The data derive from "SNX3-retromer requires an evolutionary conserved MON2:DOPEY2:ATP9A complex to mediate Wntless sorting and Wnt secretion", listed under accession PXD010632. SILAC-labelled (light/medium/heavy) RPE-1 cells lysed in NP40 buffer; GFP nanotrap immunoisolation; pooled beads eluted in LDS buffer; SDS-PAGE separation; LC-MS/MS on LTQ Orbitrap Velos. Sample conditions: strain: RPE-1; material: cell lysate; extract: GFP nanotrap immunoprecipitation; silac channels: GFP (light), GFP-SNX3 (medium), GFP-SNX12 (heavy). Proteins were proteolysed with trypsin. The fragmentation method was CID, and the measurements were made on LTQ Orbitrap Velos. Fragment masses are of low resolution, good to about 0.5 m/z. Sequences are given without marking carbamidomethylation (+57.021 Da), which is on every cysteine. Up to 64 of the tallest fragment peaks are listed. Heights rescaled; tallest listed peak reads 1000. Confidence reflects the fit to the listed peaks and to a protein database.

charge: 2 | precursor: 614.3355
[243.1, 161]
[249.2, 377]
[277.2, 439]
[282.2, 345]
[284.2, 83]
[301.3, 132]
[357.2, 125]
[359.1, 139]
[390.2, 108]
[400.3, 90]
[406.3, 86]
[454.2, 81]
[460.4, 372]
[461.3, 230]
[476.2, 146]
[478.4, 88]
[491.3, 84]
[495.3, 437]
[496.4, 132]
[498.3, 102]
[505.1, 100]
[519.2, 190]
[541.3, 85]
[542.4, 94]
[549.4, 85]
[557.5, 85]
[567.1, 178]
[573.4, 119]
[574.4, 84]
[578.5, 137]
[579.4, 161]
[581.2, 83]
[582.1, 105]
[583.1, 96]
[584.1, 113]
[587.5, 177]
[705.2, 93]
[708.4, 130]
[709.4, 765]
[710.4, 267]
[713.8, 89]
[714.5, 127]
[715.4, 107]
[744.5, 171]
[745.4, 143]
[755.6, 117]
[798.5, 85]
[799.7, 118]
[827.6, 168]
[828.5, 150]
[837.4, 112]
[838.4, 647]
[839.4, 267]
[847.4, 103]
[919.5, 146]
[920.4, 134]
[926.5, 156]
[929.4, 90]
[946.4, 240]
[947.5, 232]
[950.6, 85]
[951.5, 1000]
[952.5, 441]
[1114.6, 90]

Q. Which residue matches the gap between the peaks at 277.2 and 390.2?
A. Peak-to-peak difference 113.0; matches leucine or isoleucine (L/I), residue mass 113.1.

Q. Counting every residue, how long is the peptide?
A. The peptide is 10 residues long.

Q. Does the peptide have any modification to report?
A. Yes, specifically a heavy SILAC label on R10.

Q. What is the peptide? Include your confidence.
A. IYLEVDNVPR(+10)
Match confidence: 99%
Competing matches: none found

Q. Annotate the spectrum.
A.
- 249.2: a2
- 277.2: b2
- 282.2: y2
- 390.2: b3
- 476.2: y8 2+
- 491.3: a4
- 495.3: y4
- 496.4: y4 iso1
- 519.2: b4
- 709.4: y6
- 710.4: y6 iso1
- 838.4: y7
- 839.4: y7 iso1
- 847.4: b7
- 946.4: b8
- 951.5: y8
- 952.5: y8 iso1
- 1114.6: y9